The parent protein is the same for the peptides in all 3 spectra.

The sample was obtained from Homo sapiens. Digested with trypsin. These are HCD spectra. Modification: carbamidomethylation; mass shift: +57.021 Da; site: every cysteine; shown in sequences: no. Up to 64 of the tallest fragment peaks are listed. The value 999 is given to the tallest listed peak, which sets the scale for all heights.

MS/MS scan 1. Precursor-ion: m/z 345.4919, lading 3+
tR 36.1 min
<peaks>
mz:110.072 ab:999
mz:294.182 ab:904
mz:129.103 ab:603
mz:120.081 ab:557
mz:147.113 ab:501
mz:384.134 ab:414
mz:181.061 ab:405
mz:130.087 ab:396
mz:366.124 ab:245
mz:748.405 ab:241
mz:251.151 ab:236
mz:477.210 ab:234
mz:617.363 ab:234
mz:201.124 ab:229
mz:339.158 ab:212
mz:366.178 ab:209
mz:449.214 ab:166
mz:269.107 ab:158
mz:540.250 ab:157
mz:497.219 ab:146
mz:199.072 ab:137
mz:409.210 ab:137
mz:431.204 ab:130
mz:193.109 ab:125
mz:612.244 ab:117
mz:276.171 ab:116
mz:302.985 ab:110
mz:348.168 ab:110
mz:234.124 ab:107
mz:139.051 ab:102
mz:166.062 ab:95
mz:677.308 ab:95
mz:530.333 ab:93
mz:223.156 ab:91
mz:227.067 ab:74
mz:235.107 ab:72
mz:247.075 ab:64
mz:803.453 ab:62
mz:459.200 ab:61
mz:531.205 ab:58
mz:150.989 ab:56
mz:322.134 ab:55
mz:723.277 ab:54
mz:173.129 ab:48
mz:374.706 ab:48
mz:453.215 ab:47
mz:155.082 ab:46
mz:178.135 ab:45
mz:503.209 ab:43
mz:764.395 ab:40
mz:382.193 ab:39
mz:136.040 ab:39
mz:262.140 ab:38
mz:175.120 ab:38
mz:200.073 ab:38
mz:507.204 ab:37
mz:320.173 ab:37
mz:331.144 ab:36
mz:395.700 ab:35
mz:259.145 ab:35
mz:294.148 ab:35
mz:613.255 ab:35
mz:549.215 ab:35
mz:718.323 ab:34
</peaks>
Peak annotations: 147.113 (y1 +K); 294.182 (y2 +F); 409.210 (y3 +D); 540.250 (y4 +M); 677.308 (y5 +H); 339.158 (y5(2+)); 395.700 (y6(2+) +L); 453.215 (y7(2+) +D); 129.103 (y1-18); 130.087 (y1-17); 276.171 (y2-18); 227.067 (b2-18); 477.210 (b4-18); 723.277 (b6-18); 223.156 (internal LH-28); 247.075 (internal MD); 251.151 (internal LH); 269.107 (internal HM); 366.178 (internal DLH); 382.193 (internal LHM); 384.134 (internal HMD); 497.219 (internal DLHM); 531.205 (internal HMDF); 110.072 (immonium H); 120.081 (immonium F)
Potential peptides:
* EDLHMDFK, 0.99

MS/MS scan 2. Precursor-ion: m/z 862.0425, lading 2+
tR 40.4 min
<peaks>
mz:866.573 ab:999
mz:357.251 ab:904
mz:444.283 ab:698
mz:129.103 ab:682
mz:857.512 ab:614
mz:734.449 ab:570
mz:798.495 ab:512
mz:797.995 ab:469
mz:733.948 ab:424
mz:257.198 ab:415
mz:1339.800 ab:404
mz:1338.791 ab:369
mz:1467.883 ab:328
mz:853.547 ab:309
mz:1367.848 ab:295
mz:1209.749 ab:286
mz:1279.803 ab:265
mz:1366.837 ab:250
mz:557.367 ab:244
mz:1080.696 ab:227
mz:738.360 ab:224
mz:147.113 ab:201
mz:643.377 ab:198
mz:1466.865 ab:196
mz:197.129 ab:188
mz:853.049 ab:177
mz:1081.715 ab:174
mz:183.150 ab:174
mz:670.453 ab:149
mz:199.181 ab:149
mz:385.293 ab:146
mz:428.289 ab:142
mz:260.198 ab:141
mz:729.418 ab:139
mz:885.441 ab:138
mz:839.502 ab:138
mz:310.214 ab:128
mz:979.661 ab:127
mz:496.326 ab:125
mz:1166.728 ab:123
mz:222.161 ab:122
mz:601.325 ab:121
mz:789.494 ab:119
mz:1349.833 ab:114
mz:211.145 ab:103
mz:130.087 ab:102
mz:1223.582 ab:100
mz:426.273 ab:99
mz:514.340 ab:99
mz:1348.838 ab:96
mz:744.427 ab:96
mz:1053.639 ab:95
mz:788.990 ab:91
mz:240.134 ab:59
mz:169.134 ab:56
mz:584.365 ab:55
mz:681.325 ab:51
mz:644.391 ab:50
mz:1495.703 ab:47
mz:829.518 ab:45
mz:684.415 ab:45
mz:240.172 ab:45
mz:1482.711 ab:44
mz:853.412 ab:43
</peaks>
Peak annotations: 147.113 (y1 +K); 260.198 (y2 +L); 357.251 (y3 +P); 444.283 (y4 +S); 557.367 (y5 +I); 670.453 (y6 +I); 866.573 (y8 +PV); 979.661 (y9 +I); 1080.696 (y10 +T); 1209.749 (y11 +E); 1338.791 (y12 +E); 733.948 (y13(2+) +K); 797.995 (y14(2+) +K); 257.198 (b2 +KK); 385.293 (b3 +K); 514.340 (b4 +E); 643.377 (b5 +E); 744.427 (b6 +T); 857.512 (b7 +I); 1053.639 (b9 +PV); 1166.728 (b10 +I); 1279.803 (b11 +I); 1366.837 (b12 +S); 788.990 (b14(2+) +PL); 129.103 (y1-18); 130.087 (y1-17); 426.273 (y4-18); 240.172 (b2-17); 496.326 (b4-18); 839.502 (b7-18); 829.518 (a7); 169.134 (internal PV-28); 183.150 (internal IP-28); 197.129 (internal PV); 211.145 (internal IP); 310.214 (internal IPV); 734.449 (y13(2+) iso1); 789.494 (b14(2+) iso1); 798.495 (y14(2+) iso1); 1339.800 (y12 iso1); 1367.848 (b12 iso1)
Potential peptides:
* KKKEETIPVIISPLK, 0.99

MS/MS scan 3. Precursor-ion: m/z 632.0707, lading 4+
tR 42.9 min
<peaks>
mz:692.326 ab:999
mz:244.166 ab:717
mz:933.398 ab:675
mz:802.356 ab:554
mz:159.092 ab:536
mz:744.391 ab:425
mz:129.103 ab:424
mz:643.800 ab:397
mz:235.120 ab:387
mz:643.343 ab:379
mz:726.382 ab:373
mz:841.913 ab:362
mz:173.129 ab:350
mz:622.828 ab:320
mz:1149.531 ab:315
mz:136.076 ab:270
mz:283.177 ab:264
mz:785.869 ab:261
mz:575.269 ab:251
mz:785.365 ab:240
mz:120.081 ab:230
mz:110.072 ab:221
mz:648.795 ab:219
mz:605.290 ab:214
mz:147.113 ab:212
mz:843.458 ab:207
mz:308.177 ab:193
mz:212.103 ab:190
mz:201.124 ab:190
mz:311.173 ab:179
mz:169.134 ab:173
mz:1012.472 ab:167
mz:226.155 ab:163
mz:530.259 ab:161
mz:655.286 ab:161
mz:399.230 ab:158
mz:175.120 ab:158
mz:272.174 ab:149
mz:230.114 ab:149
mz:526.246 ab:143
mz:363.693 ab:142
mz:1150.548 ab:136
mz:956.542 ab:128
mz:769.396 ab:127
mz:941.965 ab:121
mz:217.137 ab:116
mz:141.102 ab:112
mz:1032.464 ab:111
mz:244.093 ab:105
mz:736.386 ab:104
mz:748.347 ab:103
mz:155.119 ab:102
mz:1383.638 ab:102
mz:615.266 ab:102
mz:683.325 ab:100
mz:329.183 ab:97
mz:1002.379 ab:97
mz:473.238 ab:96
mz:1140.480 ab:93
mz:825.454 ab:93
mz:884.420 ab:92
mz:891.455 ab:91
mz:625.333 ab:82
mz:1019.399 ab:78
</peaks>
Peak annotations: 147.113 (y1 +K); 244.166 (y2 +P); 769.396 (y6); 884.420 (y7 +D); 1012.472 (y8 +Q); 1149.531 (y9 +H); 575.269 (y9(2+)); 643.800 (y10(2+) +H); 1383.638 (y11 +P); 692.326 (y11(2+)); 785.365 (y12(2+) +W); 841.913 (y13(2+) +L); 891.455 (y14(2+) +V); 941.965 (y15(2+) +T); 473.238 (b5); 530.259 (b6 +G); 643.343 (b7 +L); 744.391 (b8 +T); 843.458 (b9 +V); 956.542 (b10 +L); 129.103 (y1-18); 226.155 (y2-18); 605.290 (y5-17); 683.325 (y11-18(2+)); 625.333 (b7-18); 726.382 (b8-18); 363.693 (b8-18(2+)); 825.454 (b9-18); 173.129 (internal TV-28); 201.124 (internal TV); 235.120 (internal PH); 244.093 (internal QD); 615.266 (internal PHHQD); 110.072 (immonium H); 120.081 (immonium F); 136.076 (immonium Y); 159.092 (immonium W); 785.869 (y12(2+) iso1)
Potential peptides:
* TGKADGLTVLWPHHQDFQSYPK, 0.99

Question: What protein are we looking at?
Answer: Interleukin-1 receptor type 2 (IL1R2, P27930).

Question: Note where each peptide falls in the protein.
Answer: KKKEETIPVIISPLK (230-244), EDLHMDFK (318-325), TGKADGLTVLWPHHQDFQSYPK (377-398).

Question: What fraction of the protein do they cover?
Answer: Residue count: 45 covered of 398 total (11%).